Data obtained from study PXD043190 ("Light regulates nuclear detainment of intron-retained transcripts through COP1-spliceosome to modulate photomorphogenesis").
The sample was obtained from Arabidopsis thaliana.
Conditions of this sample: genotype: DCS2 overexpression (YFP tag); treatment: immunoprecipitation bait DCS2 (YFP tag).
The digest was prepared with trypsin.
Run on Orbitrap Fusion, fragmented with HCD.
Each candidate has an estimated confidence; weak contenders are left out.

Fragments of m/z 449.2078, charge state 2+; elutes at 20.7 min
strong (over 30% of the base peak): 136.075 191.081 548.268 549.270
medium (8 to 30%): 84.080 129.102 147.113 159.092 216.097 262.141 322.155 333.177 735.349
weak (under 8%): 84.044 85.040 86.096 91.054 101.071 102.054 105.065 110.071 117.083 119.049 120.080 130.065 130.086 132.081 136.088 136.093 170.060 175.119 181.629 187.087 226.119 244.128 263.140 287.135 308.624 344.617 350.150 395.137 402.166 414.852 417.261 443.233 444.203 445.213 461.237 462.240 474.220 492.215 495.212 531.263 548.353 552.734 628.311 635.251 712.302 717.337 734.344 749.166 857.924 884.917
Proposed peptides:
1) YWSQADK (confidence 99%)
Chemical formula: C41H56N10O13
Precursor mass error: -2.0 ppm
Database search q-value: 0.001
Specificity: one end was not made by the enzyme
Order not shown by the fragments: none
Interpreted peaks: [(147.113, "y1"), (262.141, "y2"), (333.177, "y3"), (461.237, "y4"), (548.268, "y5"), (734.344, "y6"), (350.150, "b2"), (129.102, "y1-H2O"), (130.086, "y1-NH3"), (244.128, "y2-H2O"), (322.155, "a2"), (216.097, "internal SQ"), (287.135, "internal SQA"), (84.044, "Q-NH3 immonium"), (84.080, "K-NH3 immonium"), (101.071, "Q immonium"), (136.075, "Y immonium"), (159.092, "W immonium")]